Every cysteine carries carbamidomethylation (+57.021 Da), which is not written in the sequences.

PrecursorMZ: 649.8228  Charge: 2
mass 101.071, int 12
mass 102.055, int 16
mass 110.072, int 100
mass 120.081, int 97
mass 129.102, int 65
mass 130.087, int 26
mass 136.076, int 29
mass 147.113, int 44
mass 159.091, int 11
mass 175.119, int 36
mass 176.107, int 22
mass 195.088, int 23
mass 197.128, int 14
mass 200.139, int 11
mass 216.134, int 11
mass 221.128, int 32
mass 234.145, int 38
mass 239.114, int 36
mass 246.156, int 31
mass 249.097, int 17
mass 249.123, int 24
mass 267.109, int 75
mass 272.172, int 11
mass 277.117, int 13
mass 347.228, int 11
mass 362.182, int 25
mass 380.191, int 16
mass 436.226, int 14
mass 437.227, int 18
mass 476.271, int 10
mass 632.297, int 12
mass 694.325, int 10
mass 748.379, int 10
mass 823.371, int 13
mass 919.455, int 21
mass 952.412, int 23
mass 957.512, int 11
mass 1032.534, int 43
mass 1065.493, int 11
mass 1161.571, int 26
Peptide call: HELWQEELSK
Estimated confidence: very high, 99%
Elemental formula: C58H87N15O19; Monoisotopic mass: 1297.6303 Da; Precursor error: +0.6 ppm; Backbone bonds with an ion: 8 of 9; Protein match: Kinesin-associated protein 3 (KIFAP3, Q92845)
Fragment ions:
mass 101.071, int 12, ann immonium Q
mass 102.055, int 16, ann immonium E
mass 110.072, int 100, ann immonium H
mass 120.081, int 97, ann ?
mass 129.102, int 65, ann y1-H2O
mass 130.087, int 26, ann y1-NH3
mass 136.076, int 29, ann ?
mass 147.113, int 44, ann y1
mass 159.091, int 11, ann immonium W
mass 175.119, int 36, ann ?
mass 176.107, int 22, ann ?
mass 195.088, int 23, ann ?
mass 197.128, int 14, ann ?
mass 200.139, int 11, ann ?
mass 216.134, int 11, ann y2-H2O
mass 221.128, int 32, ann ?
mass 234.145, int 38, ann y2
mass 239.114, int 36, ann a2
mass 246.156, int 31, ann ?
mass 249.097, int 17, ann b2-H2O
mass 249.123, int 24, ann ?
mass 267.109, int 75, ann b2
mass 272.172, int 11, ann ?
mass 277.117, int 13, ann ?
mass 347.228, int 11, ann y3
mass 362.182, int 25, ann b3-H2O
mass 380.191, int 16, ann b3
mass 436.226, int 14, ann ?
mass 437.227, int 18, ann ?
mass 476.271, int 10, ann y4
mass 632.297, int 12, ann ?
mass 694.325, int 10, ann b5
mass 748.379, int 10, ann ?
mass 823.371, int 13, ann b6
mass 919.455, int 21, ann y7
mass 952.412, int 23, ann b7
mass 957.512, int 11, ann ?
mass 1032.534, int 43, ann y8
mass 1065.493, int 11, ann b8
mass 1161.571, int 26, ann y9

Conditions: In terms of species, the sample is from Homo sapiens. Experimental condition: material: brain tissue; clinical group: control. The digest was prepared with trypsin. The spectra come from Q Exactive HF, and fragmentation was by HCD.